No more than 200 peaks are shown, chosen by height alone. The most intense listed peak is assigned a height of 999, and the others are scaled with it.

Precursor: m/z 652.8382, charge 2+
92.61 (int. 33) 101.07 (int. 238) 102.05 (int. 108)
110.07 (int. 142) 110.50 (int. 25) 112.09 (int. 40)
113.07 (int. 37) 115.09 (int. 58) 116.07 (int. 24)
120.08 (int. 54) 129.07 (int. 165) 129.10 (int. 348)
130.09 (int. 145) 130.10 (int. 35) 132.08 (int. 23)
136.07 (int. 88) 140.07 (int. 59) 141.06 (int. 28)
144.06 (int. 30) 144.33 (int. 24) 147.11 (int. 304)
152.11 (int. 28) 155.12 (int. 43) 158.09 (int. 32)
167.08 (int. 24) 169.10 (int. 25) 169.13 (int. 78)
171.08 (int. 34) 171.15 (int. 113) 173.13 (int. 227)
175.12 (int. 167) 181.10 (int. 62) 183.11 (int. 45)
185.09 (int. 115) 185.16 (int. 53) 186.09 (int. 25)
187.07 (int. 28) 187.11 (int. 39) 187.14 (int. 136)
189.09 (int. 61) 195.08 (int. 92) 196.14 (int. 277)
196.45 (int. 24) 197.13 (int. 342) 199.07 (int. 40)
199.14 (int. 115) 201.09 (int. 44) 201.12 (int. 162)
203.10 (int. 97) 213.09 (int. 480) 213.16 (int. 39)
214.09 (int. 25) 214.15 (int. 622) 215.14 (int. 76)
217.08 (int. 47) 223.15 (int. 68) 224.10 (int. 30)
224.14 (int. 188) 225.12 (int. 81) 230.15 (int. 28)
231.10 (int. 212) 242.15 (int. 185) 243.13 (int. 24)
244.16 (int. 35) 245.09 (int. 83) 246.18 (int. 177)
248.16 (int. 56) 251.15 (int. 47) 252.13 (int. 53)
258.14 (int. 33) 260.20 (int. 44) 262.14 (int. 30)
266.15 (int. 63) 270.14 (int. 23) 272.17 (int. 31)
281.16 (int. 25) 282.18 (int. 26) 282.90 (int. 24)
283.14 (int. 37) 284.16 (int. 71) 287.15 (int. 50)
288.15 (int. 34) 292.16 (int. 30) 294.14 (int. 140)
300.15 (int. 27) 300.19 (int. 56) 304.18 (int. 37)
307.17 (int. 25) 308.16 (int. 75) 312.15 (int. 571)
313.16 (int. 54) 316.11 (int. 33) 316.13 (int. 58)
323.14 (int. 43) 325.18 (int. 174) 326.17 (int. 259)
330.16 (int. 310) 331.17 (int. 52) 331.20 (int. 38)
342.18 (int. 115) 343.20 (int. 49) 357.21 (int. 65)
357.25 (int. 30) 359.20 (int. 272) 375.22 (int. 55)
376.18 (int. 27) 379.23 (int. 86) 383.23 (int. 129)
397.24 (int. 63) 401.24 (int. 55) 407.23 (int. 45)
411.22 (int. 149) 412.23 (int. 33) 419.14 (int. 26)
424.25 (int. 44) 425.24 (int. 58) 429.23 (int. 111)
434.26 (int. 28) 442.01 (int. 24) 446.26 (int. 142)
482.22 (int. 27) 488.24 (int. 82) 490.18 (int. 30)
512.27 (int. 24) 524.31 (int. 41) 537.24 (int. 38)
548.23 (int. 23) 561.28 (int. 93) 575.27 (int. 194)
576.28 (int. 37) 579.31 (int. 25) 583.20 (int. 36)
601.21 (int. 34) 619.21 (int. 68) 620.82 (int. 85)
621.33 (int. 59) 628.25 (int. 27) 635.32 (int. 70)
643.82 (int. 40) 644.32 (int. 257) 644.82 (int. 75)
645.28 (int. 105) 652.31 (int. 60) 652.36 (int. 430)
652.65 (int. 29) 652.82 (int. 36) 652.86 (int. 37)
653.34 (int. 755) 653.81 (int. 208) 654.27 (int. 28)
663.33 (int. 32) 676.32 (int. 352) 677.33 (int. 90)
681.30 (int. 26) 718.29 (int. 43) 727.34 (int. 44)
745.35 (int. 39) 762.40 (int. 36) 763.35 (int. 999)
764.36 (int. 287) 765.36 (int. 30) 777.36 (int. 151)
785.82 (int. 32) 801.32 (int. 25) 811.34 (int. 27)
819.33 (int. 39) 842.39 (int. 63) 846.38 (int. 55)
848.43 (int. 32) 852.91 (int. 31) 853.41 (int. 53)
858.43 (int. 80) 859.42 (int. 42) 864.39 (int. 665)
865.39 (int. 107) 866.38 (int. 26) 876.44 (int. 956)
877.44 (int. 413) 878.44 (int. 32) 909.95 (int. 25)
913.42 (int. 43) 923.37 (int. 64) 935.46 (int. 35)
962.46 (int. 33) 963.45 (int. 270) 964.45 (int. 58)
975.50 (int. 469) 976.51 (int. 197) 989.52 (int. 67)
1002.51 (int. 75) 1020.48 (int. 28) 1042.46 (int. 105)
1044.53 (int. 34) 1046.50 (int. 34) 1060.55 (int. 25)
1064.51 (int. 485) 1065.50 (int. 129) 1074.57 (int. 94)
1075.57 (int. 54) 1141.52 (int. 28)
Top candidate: ETVVLSTSEPSR, very high, 99%
Precursor error: -0.1 ppm; Backbone bonds with an ion: 9 of 11; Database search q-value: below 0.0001; Taxon: Sparus aurata; Measured neutral mass: 1303.662 Da; Stretches of unproven order: E1-T2, P10-S11
Explained peaks: 102.05 a1, 112.09 Imm-R-NH3, 158.09 y1-NH3, 175.12 y1, 203.10 a2, 213.09 b2-H2O, 214.09 b2-H2O iso1, 231.10 b2, 282.18 internal-TVV-H2O, 300.19 internal-TVV, 312.15 b3-H2O, 313.16 b3-H2O iso1, 330.16 b3, 331.17 b3 iso1, 342.18 y3-NH3, 359.20 y3, 401.24 a4, 411.22 b4-H2O, 412.23 b4-H2O iso1, 429.23 b4, 488.24 y4, 524.31 b5-H2O, 575.27 y5, 576.28 y5 iso1, 579.31 y11-H2O 2+, 644.32 precursor-NH3 2+, 644.82 precursor-NH3 2+ iso1, 676.32 y6, 677.33 y6 iso1, 745.35 y7-H2O, 763.35 y7, 764.36 y7 iso1, 765.36 y7 iso2, 858.43 y8-H2O, 859.42 y8-H2O iso1, 876.44 y8, 877.44 y8 iso1, 878.44 y8 iso2, 975.50 y9, 976.51 y9 iso1, 1074.57 y10, 1075.57 y10 iso1

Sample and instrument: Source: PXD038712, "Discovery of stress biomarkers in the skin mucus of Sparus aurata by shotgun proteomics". The biological material was derived from Sparus aurata. The digesting enzyme was trypsin. The instrument was Q Exactive.